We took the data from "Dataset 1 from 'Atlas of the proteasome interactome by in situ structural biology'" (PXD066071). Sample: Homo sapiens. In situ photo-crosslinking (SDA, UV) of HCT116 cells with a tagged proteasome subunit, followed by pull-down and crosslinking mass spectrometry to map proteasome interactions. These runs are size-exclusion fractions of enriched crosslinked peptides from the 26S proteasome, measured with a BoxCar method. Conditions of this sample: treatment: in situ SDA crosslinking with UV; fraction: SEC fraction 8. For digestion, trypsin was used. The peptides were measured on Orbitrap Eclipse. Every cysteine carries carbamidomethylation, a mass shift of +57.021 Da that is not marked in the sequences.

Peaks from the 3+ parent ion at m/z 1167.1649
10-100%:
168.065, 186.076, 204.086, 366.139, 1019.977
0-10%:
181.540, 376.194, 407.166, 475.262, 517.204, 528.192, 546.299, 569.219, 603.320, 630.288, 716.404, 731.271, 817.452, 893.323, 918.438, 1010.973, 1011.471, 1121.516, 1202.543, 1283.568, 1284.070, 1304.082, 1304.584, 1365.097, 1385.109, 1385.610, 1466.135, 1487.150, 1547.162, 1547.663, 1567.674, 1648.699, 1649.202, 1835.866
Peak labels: y3 = 376.194; y4 = 475.262; y5 = 546.299; y6 = 603.320; y7 = 716.404; y8 = 817.452; b4 = 517.204; b5 = 630.288; ox HexNAc-2H2O = 168.065; ox HexNAc-H2O = 186.076; ox HexNAc = 204.086; ox HexHexNAc = 366.139; ox Hex2HexNAc = 528.192; Y0(2+) = 918.438; Y1(2+) = 1019.977; Y2(2+) = 1121.516; Y3(2+) = 1202.543; Y4(2+) = 1283.568; Y0 = 1835.866; Y4(2+) iso1 = 1284.070
Call: WTNDLGSN[+1663.6082]MTIGAVNSR
How sure: good
Modifications: an N-glycan of composition HexNAc5Hex4 on N8
Molecular formula: C140H227N29O72S
Error: +0.4 ppm
Share of listed intensity explained: 76%
Source protein: Avidin (AVD, P02701)
Location: 34-50
Protein's organism: Gallus gallus
Order taken from the database: W1-D4, G6-M9, N15-R17